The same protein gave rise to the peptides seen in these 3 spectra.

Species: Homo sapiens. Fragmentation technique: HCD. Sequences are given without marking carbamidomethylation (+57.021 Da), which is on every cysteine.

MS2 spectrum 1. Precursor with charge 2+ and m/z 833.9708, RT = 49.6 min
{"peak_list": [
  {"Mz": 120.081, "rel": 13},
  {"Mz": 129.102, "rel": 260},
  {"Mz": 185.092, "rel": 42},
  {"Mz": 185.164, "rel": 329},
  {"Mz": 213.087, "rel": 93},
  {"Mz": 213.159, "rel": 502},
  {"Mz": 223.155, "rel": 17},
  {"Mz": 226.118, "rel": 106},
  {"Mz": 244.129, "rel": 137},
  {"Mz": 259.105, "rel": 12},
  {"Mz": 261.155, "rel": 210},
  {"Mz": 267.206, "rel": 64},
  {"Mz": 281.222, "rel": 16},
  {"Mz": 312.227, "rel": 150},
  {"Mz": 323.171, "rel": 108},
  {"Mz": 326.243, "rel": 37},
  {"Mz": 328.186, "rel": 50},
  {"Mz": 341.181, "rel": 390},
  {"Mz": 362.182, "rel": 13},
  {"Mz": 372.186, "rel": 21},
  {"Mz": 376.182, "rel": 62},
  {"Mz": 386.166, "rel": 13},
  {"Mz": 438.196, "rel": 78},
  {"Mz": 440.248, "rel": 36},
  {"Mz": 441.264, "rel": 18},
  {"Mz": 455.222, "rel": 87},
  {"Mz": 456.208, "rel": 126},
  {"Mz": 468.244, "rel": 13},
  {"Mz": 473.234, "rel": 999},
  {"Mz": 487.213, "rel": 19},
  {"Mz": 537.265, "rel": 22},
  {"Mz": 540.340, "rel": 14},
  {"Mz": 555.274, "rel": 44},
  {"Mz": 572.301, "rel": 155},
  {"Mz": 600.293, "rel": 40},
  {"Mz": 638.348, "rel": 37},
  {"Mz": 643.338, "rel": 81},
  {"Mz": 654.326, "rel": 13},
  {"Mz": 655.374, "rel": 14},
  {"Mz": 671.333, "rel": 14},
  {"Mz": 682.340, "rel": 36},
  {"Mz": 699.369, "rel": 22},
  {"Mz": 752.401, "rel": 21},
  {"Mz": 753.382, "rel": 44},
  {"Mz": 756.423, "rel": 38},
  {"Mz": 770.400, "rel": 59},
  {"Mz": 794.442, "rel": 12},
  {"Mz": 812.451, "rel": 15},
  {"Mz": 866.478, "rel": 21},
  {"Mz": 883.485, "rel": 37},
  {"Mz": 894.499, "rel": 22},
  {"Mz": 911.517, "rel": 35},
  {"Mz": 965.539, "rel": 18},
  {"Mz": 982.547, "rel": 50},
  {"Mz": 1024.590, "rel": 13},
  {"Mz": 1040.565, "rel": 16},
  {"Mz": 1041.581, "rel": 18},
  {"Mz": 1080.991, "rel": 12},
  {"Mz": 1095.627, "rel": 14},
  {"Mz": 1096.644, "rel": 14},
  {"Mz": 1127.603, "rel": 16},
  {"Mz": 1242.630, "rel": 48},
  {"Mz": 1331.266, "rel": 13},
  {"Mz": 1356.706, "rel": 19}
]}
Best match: VLVLDSGNLIAVPDKN - high, 99%
What each peak is: y(2) (261.155) | y(3) (376.182) | y(4) (473.234) | y(5) (572.301) | y(6) (643.338) | y(7) (756.423) | y(10) (1040.565) | y(11) (1127.603) | y(12) (1242.630) | b(2) (213.159) | b(3) (312.227) | b(5) (540.340) | b(9) (911.517) | y(2)-NH3 (244.129) | y(4)-H2O (455.222) | y(4)-NH3 (456.208) | y(5)-NH3 (555.274) | y(9)-H2O (965.539) | b(9)-NH3 (894.499) | a(2) (185.164) | internal PD-CO (185.092) | internal PD (213.087) | internal SGN (259.105) | internal LVL (326.243) | internal VLD (328.186) | internal PDK (341.181) | internal SGNL (372.186) | internal VPDK (440.248)

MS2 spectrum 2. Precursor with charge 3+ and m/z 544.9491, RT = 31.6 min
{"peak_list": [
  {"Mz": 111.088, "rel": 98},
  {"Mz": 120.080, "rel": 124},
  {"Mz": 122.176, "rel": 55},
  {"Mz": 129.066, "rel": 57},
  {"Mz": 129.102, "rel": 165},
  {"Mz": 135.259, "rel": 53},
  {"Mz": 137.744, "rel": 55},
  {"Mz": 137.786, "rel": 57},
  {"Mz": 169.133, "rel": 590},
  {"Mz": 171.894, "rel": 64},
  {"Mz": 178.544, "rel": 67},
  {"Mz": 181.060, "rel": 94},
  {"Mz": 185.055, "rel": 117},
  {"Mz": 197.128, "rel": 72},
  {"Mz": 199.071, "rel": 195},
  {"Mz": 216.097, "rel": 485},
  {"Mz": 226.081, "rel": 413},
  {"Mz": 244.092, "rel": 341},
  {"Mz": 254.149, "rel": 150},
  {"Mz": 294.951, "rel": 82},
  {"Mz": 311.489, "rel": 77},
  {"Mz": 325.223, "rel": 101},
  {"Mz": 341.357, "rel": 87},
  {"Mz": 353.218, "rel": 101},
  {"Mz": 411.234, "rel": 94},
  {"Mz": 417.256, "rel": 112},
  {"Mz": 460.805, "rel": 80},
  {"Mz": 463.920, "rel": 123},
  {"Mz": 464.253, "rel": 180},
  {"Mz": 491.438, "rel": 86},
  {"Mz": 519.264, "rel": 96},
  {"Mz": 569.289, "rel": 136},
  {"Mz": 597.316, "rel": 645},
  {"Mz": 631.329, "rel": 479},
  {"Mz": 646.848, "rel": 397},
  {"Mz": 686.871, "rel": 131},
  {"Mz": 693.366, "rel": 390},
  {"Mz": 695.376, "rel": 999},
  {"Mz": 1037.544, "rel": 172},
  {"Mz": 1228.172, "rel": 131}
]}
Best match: NEPVGVTDKFENRK - high, 99%
What each peak is: y(3) (417.256) | y(5) (693.366) | y(6)++ (411.234) | y(8) (1037.544) | y(10)++ (597.316) | y(11)++ (646.848) | y(12)++ (695.376) | y(12)+++ (463.920) | b(2) (244.092) | y(1)-H2O (129.102) | b(2)-H2O (226.081) | a(2) (216.097) | internal PV-CO (169.133) | internal PV (197.128) | internal PVG (254.149) | internal PVGV (353.218) | internal PVGVTD (569.289) | immonium F (120.080) | y(12)+++ isotope (464.253)

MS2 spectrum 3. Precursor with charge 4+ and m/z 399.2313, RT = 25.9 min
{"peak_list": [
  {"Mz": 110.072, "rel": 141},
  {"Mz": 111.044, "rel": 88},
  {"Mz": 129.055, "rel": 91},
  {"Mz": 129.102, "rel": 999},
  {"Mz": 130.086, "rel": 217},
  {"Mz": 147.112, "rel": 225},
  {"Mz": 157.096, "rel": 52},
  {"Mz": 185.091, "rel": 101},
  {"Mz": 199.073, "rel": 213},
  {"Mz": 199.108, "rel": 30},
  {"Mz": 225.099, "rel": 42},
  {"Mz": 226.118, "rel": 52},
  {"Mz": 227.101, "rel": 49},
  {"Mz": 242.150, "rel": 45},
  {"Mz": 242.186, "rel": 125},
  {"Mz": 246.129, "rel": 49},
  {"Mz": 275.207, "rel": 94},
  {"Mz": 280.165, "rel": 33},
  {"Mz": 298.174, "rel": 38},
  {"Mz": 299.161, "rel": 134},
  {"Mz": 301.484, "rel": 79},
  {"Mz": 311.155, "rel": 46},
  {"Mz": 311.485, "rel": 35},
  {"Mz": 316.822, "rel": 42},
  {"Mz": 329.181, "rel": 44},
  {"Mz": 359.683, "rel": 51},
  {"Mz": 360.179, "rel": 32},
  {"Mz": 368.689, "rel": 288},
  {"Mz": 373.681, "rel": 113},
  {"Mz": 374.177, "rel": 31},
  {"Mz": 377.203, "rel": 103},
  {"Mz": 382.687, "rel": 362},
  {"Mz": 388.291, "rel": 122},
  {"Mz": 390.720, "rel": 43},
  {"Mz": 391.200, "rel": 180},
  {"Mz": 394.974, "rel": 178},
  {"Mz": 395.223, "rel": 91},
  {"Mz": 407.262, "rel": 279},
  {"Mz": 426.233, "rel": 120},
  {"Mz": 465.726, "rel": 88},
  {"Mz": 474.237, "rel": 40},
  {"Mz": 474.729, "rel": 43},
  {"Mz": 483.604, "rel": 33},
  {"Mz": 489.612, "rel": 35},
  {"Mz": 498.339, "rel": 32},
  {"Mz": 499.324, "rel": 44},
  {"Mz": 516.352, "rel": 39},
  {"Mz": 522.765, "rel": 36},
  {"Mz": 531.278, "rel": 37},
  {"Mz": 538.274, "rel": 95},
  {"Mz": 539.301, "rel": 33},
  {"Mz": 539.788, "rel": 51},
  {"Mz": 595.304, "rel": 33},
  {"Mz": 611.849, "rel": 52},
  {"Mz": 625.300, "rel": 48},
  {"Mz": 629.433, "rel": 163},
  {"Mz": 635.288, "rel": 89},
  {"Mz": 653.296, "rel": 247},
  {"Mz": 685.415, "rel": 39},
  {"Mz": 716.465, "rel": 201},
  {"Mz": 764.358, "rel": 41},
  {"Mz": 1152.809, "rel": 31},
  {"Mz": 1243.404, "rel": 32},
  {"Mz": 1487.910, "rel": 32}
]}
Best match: KDKGQSHPSLQLKK - high, 99%
What each peak is: y(1) (147.112) | y(2) (275.207) | y(3) (388.291) | y(4) (516.352) | y(5) (629.433) | y(6) (716.465) | y(7)++ (407.262) | y(11)++ (611.849) | b(7)++ (391.200) | b(10)++ (539.788) | y(1)-H2O (129.102) | y(1)-NH3 (130.086) | y(4)-H2O (498.339) | y(4)-NH3 (499.324) | b(2)-H2O (226.118) | b(2)-NH3 (227.101) | b(7)-NH3++ (382.687) | b(9)-H2O++ (474.237) | b(9)-NH3++ (474.729) | b(11)-NH3++ (595.304) | p-NH3++++ (394.974) | internal PS-CO (157.096) | internal PS (185.091) | internal SH (225.099) | internal LQ (242.150) | internal LK (242.186) | internal PSL-H2O (280.165) | internal PSL (298.174) | internal SLQ (329.181) | internal PSLQ (426.233) | immonium H (110.072) | p-NH3++++ isotope (395.223)

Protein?
Interleukin-37 (IL37, Q9NZH6).

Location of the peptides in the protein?
VLVLDSGNLIAVPDKN (69-84), KDKGQSHPSLQLKK (124-137), NEPVGVTDKFENRK (184-197).

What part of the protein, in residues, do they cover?
The peptides cover 44 of the 218 residues, i.e. 20%.